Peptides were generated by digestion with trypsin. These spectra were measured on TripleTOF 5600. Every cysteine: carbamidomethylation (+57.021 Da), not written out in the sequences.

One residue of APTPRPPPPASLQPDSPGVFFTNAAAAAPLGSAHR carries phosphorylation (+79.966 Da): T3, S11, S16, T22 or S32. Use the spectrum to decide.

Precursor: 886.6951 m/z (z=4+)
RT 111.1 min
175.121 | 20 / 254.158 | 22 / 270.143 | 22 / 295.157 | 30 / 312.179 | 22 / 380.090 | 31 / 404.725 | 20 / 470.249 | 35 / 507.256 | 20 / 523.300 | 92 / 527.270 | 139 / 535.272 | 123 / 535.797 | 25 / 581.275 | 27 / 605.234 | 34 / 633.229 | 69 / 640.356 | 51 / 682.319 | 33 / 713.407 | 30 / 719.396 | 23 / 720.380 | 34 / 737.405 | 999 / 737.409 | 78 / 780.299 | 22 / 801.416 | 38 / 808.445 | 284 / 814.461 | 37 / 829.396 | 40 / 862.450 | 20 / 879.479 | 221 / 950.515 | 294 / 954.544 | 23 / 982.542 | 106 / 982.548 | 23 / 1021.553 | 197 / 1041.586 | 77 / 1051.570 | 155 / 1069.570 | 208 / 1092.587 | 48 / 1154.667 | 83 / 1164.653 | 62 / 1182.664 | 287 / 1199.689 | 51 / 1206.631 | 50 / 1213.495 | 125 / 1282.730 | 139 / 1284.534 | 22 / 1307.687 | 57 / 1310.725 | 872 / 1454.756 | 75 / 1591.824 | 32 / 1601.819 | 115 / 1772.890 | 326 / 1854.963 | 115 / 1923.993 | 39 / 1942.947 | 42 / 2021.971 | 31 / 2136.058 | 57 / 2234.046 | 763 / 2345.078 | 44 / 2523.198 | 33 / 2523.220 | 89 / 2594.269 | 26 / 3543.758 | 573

The observation of b12 at 1182.664, b13 at 1310.725 and y22 at 2234.046 is consistent with S16 and inconsistent with S11. With the modification on S16 there is a fit to y15 at 1454.756, y16 at 1601.819 and y19 at 1854.963; with it on T22 there is not. Modification at S16 explains b12 at 1182.664, b13 at 1310.725 and y22 at 2234.046; modification at T3 does not. The residue carrying it is S16: APTPRPPPPASLQPDS(+79.97)PGVFFTNAAAAAPLGSAHR.

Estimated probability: 99%
Peak assignments: y1 = 175.12; b3 = 270.14; y2-NH3 = 295.16; y2 = 312.18; y8++ = 404.73; y4 = 470.25; b5 = 523.30; y5 = 527.27; int(PDS(+79.97)PGV) = 633.23; y6 = 640.36; y7-H2O = 719.40; y7-NH3 = 720.38; y7 = 737.41; y16++ = 801.42; y8 = 808.45; b8 = 814.46; y9-NH3 = 862.45; y9 = 879.48; y10 = 950.52; b10 = 982.55; y11 = 1021.55; a11 = 1041.59; b11-H2O = 1051.57; b11 = 1069.57; y12 = 1092.59; a12 = 1154.67; b12-H2O = 1164.65; b12 = 1182.66; y13 = 1206.63; a13 = 1282.73; y14 = 1307.69; b13 = 1310.73; y15 = 1454.76; b16-H3PO4 = 1591.82; y16 = 1601.82; y19 = 1854.96; y20-H3PO4 = 1923.99; b19 = 1942.95; y20 = 2021.97; y22-H3PO4 = 2136.06; y22 = 2234.05; y23-NH3 = 2345.08; b24 = 2523.20; b25 = 2594.27; parent = 3543.76